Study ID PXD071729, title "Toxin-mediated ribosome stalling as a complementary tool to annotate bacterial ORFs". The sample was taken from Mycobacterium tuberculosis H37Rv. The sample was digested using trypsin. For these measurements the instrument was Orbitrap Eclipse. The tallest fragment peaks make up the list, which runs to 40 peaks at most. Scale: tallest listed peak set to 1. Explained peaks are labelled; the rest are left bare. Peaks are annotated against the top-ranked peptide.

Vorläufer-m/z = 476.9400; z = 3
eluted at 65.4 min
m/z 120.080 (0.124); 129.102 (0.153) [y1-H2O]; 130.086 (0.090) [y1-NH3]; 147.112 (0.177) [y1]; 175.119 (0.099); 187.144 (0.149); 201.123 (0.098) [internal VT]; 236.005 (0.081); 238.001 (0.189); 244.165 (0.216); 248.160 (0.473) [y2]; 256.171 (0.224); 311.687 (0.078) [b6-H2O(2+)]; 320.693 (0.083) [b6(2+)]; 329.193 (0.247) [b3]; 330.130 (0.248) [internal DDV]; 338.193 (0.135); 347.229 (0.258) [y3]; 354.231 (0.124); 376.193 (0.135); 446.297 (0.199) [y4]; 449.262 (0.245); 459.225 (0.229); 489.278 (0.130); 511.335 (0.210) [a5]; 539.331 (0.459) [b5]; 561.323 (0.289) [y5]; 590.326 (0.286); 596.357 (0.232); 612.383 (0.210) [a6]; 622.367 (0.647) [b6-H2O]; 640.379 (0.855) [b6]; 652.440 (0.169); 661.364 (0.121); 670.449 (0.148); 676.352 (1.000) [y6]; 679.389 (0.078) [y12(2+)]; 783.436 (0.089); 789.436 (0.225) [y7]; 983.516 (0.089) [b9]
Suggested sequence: ATRPLTIDDVVTK
Match probability: 99%
Theoretical neutral mass: 1427.7984 Da; Precursor error: -0.2 ppm; Matched intensity: 66%; Cleavages seen: 10 of 12; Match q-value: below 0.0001; Source protein: Probable conserved transmembrane protein (Rv1072, O53420); Order not shown by the fragments: T2-R3, P4-L5